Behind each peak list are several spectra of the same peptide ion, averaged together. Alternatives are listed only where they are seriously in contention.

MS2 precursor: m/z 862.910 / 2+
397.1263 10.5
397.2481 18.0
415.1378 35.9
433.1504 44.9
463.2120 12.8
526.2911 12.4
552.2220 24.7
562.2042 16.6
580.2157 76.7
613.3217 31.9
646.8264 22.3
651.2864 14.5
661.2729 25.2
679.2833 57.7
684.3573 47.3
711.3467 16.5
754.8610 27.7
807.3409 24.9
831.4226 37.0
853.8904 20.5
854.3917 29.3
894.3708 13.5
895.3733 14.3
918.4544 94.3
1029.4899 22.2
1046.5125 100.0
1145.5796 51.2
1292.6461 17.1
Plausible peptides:
1) DTSEFVQSFASEHLK, probability 0.99
PTMs: none
Theoretical neutral mass: 1723.8053 Da
Stretches of unproven order: D1-T2, H13-K15
Fragment annotation:
1046.51: y_9
918.45: y_8
580.22: b_5
679.28: b_6
1145.58: y_10
684.36: y_6
433.15: b_4
831.42: y_7
415.14: b_4-H2O
613.32: y_5
854.39: parent-NH3²⁺
754.86: y_13²⁺
661.27: b_6-H2O
807.34: b_7
552.22: a_5
646.83: y_11²⁺
1029.49: y_9-NH3
853.89: parent-H2O²⁺
397.25: y_3
1292.65: y_11
562.20: b_5-H2O
711.35: y_12²⁺
651.29: a_6
895.37: b_8 M+1
894.37: b_8
463.21: internal-SEFV
526.29: y_4

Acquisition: The sample derives from Zea mays. Note that fragmentation was by CID.